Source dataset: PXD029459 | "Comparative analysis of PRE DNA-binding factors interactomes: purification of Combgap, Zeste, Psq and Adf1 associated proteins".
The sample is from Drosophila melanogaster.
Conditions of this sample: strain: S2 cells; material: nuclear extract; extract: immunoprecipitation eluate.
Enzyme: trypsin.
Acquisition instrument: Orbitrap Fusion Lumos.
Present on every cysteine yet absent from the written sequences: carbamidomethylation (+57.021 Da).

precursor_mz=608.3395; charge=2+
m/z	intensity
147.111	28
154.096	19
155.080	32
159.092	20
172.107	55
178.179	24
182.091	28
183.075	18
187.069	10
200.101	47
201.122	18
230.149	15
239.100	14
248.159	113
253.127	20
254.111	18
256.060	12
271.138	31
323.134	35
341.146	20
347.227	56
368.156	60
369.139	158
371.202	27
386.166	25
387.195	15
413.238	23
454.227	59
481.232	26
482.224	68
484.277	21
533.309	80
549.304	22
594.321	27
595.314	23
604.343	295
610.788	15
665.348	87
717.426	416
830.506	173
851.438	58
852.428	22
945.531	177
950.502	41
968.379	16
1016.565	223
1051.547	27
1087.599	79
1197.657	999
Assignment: QAADIIAWVTK
Confidence in the match: 0.99
Modifications: none; Formula: C56H90N14O16; Calculated monoisotopic mass: 1214.6659 Da; Share of listed intensity explained: 67%; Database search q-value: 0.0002; Protein: Protein disulfide-isomerase (Pdi, P54399); Taxon: Drosophila melanogaster; Order taken from the database: none
Identified fragments:
y1: 147.111
y2: 248.159
y3: 347.227
y4: 533.309
y5: 604.343
y6: 717.426
y7: 830.506
y8: 945.531
y9: 1016.565
y10: 1087.599
b2: 200.101
b3: 271.138
b4: 386.166
y2-H2O: 230.149
b2-H2O: 182.091
b2-NH3: 183.075
b3-H2O: 253.127
b3-NH3: 254.111
b4-H2O: 368.156
b4-NH3: 369.139
b5-H2O: 481.232
b5-NH3: 482.224
b6-H2O: 594.321
b6-NH3: 595.314
b7-H2O: 665.348
b8-H2O: 851.438
b8-NH3: 852.428
b9-H2O: 950.502
b10-H2O: 1051.547
a2: 172.107
internal-AD: 187.069
internal-VT: 201.122
internal-IAW: 371.202
internal-ADII: 413.238
Imm-W: 159.092